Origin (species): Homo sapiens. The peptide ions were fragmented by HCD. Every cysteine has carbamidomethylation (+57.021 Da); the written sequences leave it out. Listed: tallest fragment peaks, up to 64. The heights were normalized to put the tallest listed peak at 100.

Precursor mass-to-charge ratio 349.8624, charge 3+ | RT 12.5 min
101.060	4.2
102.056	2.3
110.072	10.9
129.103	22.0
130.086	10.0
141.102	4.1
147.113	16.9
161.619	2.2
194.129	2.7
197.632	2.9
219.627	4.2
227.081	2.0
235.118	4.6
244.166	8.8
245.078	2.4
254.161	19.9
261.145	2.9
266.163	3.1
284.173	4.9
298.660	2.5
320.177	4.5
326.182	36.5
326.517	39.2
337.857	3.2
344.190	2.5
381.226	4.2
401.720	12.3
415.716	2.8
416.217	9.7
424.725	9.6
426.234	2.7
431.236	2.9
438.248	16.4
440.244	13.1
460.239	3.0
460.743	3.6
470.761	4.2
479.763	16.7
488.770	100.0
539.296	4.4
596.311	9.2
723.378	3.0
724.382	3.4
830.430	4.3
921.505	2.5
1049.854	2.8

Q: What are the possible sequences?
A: APRPSTGPHK
Confidence: confident
Competing matches: nothing close

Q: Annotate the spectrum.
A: y1 (147.113), y2 (284.173), y3 (381.226), y4 (438.248), y4^2+ (219.627), y5 (539.296), y7 (723.378), y8^2+ (440.244), y9^2+ (488.770), y9^3+ (326.182), y1-18 (129.103), y1-17 (130.086), y2-18 (266.163), y5-18^2+ (261.145), y8-18^2+ (431.236), y9-18^2+ (479.763), a2 (141.102), precursor-17^3+ (344.190), internal-PH (235.118), internal-PR (254.161), H immonium (110.072), y9^3+ M+1 (326.517)